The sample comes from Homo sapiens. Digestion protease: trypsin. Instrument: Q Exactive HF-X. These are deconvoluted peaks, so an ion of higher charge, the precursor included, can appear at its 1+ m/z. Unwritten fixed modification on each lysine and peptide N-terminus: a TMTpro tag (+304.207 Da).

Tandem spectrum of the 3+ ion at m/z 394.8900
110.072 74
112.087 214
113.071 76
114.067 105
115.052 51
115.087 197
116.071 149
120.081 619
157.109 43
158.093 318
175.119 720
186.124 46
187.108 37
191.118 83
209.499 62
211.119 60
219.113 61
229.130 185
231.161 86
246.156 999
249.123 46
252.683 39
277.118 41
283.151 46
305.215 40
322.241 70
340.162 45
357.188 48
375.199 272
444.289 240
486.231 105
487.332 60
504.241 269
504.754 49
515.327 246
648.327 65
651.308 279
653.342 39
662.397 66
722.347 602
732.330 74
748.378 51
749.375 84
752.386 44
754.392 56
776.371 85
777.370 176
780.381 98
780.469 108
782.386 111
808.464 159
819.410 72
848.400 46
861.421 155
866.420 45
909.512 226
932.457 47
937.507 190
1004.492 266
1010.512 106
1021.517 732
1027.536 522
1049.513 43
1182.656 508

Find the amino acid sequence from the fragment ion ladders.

Precursor m/z 394.8900, charge 3+, neutral mass 1181.648 Da.

y series, reading in from the C-terminus, initial value water plus a proton (19.018):
y1 175.119: +156.101 = R
y2 246.156: +71.037 = A
y3 375.199: +129.043 = E
y4 504.241: +129.042 = E
y5 651.308: +147.067 = F
y6 722.347: +71.039 = A
Whole peptide (MH+) minus the last y ion: 460.31 = R with the terminal +304.21

b ladder (N-terminus first), start = proton (1.007):
b? 808.464: +807.457 = residues not identified by this step
b? 937.507: +129.043 = E
Last b ion to whole peptide (MH+, less water): 227.14 = maybe A + R, or L/I + N, or Q + V; order not shown

Match = RAFEEAR, mass (calc.) = 1181.648 Da.

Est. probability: 98%
Identified fragments: imm R-NH3 112.087, imm F 120.081, y1-H2O+ 157.109, y1-NH3+ 158.093, y1+ 175.119, int AF-CO 191.118, int AF 219.113, y2-NH3+ 229.130, b1++ 231.161, y2+ 246.156, int FE-CO 249.123, int FE 277.118, whole tag 305.215, y3-H2O+ 357.188, y3+ 375.199, y4-H2O+ 486.231, y4+ 504.241, b2-NH3+ 515.327, y5+ 651.308, b3-NH3+ 662.397, y6+ 722.347, a4+ 780.469, b4+ 808.464, a5+ 909.512, b5+ 937.507, precursor+ 1182.656